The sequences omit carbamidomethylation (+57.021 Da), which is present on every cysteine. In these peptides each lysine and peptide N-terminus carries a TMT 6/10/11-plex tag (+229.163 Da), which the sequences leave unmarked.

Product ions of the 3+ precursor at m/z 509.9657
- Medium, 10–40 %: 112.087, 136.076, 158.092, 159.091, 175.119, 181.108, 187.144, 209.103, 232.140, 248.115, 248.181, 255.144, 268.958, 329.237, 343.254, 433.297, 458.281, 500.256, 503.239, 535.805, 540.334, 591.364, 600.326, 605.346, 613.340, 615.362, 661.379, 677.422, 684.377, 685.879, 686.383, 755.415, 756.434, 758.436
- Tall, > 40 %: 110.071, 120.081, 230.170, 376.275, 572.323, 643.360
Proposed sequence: VENALAALREGR
Confidence in the match: 99%
Runners-up: none
Theoretical neutral mass: 1526.8732 Da; Precursor mass error: +1.4 ppm; Explained intensity: 43%; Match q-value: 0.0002; Residues the ladder does not order: L5-E10
Fragment assignments: imm R-NH3 at 112.087, y1-NH3 at 158.092, y1 at 175.119, intact tag at 230.170, y2 at 232.140, b1 at 329.237, b2 at 458.281, y4-NH3 at 500.256, y10^2 at 535.805, b3 at 572.323, y11^2 at 600.326, y5-NH3 at 613.340, a4 at 615.362, b4 at 643.360, y6-NH3 at 684.377, y7-NH3 at 755.415

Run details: The proteins had been digested by trypsin.